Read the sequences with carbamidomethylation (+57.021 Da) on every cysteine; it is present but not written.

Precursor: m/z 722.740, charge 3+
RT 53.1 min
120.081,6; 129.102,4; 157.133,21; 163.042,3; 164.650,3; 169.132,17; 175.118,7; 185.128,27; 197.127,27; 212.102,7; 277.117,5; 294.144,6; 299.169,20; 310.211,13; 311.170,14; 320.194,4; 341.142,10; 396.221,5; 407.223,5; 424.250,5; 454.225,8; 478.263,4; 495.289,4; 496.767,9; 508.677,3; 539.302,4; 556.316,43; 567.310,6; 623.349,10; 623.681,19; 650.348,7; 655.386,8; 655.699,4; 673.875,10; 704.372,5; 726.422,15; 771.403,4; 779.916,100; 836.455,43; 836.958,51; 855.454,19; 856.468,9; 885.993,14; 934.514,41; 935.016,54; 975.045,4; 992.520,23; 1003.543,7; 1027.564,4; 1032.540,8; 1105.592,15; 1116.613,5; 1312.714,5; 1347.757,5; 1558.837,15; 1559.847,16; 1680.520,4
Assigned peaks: y14^2 779.916 | y17^2 13C 935.016 | y15^2 13C 836.958 | y5 556.316 | y15^2 836.455 | y17^2 934.514 | int PV 197.127 | b2 185.128 | y9 992.520 | a2 157.133 | b3 299.169 | y17^3 13C 623.681 | y8 855.454 | int PV-CO 169.132 | y14 13C 1559.847 | y7 726.422 | y14 1558.837 | y10 1105.592 | y16^2 885.993 | int NPV 311.170 | int PVL 310.211 | y17^3 623.349 | y12^2 673.875 | int PDQ 341.142 | y9^2 496.767 | y6 655.386 | int LPDQ 454.225 | int PVLPDQ 650.348 | int NP 212.102 | y1 175.118 | int PDQIL 567.310 | b4 396.221 | int PDQILH 704.372 | int NPVL 424.250 | y14-NH3^2 771.403 | b5-NH3 478.263 | b5 495.289
Interpretation: LANPVLPDQILHEAVPGNIR
Probability correct: 0.99
Mods: none
Formula: C97H160N28O28
Calculated mass: 2165.1957 Da
Intensity explained: 88%
Bonds covered: 13 of 19
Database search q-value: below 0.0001
Protein match: General transcription and DNA repair factor IIH helicase subunit XPD (xpd-1, Q9N3L2)
Location: 303-322
Species: Caenorhabditis elegans
Measured neutral mass: 2165.198 Da

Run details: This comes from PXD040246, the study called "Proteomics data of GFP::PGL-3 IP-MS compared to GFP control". Organism of origin: Caenorhabditis elegans. The protease used was trypsin. Which instrument and fragmentation? Orbitrap Exploris 480 and HCD.